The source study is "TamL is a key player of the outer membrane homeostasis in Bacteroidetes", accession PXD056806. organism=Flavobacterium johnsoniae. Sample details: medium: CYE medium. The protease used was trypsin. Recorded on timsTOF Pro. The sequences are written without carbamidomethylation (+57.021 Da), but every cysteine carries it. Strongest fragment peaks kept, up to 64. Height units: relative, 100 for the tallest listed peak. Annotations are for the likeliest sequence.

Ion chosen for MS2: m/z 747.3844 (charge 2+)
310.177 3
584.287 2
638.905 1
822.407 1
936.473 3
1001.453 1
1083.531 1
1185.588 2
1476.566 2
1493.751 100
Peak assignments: y2 +YK 310.177 | b8 936.473 | b9 +F 1083.531 | b10-17^2+ 584.287 | parent 1493.751
Rank 1: NRFIGYANFTYK
Assignment confidence: high, 90%
Also possible: none in contention
Mods: none
Formula: C71H100N18O18
Precursor error: +5.3 ppm
Matched intensity: 93%
Bond coverage: 3 of 11
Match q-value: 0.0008
Protein match: SusC-like TonB-dependent receptor (Fjoh_0403, A5FMY7)
Order taken from the database: N1-N8, Y11-K12